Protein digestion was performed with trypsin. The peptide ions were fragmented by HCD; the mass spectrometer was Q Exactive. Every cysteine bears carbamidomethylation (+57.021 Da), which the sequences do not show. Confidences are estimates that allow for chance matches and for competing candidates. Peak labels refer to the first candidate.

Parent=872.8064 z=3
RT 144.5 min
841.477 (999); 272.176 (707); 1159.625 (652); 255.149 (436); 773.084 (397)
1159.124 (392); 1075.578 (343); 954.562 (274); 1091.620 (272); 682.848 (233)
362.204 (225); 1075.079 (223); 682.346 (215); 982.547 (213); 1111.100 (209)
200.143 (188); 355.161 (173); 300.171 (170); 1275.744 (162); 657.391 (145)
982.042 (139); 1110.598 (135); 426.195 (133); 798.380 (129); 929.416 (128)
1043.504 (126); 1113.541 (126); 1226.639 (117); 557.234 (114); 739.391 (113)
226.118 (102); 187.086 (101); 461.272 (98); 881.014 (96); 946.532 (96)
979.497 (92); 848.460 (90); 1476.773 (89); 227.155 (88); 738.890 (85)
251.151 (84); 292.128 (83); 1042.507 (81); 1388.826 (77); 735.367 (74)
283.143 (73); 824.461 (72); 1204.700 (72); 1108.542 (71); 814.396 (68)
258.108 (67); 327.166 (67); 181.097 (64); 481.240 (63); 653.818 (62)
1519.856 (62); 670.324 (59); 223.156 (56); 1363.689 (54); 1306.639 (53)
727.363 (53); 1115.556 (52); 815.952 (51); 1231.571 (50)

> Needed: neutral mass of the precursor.
2615.397 Da, obtained as 3 × (m/z − 1.00728).

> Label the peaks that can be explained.
| m/z | ion |
|---|---|
| 223.16 | int. IH-CO |
| 226.12 | int. PAG |
| 251.15 | int. IH |
| 258.11 | int. AGE |
| 272.18 | a2 |
| 300.17 | b2 |
| 355.16 | int. PAGE |
| 362.20 | y3 |
| 426.20 | int. PAGEA |
| 461.27 | y4 |
| 657.39 | y6 |
| 773.08 | y22+++ |
| 815.95 | y15-NH3++ |
| 824.46 | y15++ |
| 841.48 | y8 |
| 881.01 | y16++ |
| 946.53 | y17++ |
| 954.56 | y9 |
| 982.04 | y18++ |
| 982.55 | y18++ iso1 |
| 1075.08 | y20++ |
| 1075.58 | y20++ iso1 |
| 1091.62 | y10 |
| 1110.60 | y21++ |
| 1111.10 | y21++ iso1 |
| 1159.12 | y22++ |
| 1159.63 | y22++ iso1 |
| 1204.70 | y11 |
| 1226.64 | b23-H2O++ |
| 1275.74 | y12 |
| 1388.83 | y13 |
| 1519.86 | y14 |

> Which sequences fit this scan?
WLPAGEAMLQMIAIHLPSPVVSQK (99%)